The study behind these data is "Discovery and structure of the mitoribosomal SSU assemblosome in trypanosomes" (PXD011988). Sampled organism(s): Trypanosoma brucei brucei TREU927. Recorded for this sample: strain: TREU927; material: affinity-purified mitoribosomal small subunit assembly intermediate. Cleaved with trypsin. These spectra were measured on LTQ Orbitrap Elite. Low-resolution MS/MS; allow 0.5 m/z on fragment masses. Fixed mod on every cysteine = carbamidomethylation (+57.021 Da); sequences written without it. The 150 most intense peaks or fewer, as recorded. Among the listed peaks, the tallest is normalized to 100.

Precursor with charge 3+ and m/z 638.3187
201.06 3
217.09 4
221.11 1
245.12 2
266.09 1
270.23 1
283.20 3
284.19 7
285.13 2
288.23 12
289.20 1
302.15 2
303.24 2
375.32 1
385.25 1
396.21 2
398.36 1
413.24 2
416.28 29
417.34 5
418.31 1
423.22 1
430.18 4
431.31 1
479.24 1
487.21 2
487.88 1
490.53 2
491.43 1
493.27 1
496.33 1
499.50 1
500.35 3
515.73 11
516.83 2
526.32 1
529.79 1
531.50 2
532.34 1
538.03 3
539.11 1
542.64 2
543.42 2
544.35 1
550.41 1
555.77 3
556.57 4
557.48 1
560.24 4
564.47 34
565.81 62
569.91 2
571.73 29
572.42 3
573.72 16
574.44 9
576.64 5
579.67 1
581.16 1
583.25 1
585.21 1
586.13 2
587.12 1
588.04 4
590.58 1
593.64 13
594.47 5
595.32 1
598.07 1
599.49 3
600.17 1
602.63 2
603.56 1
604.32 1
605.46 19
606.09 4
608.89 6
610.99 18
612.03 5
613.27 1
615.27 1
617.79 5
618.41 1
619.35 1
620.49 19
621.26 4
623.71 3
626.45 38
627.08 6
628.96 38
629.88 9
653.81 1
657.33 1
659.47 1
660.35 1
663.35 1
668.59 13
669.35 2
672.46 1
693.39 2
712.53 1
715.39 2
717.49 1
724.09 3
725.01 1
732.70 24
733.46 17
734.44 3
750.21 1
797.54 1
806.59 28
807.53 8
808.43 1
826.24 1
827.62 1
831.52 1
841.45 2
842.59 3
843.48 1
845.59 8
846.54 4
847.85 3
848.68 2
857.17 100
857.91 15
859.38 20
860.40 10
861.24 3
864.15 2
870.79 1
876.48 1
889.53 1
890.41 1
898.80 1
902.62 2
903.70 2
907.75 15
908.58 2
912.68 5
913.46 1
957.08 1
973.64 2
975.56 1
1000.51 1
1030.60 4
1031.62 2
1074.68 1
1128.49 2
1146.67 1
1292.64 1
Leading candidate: VTTFEDGTTKEEMIRR - very strong, 99%
Elemental formula: C80H133N23O29S
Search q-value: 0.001
From protein: Manganese/iron superoxide dismutase C-terminal domain-containing protein (Tb04.26G5.610, Q585I1)
Position in protein: 424-439
Observed mass: 1911.934 Da
Peak assignments: b2 = 201.06, b3-18 = 284.19, y4^2+ = 288.23, b5-18 = 560.24, y14-18^3+ = 565.81, y14^3+ = 571.73, y9-18^2+ or y9-17^2+ = 573.72, b11^2+ or y15^3+ = 605.46, y10^2+ = 610.99, y11^2+ = 668.59, y12^2+ = 732.70, y13^2+ = 806.59, y14^2+ = 857.17, y15^2+ = 907.75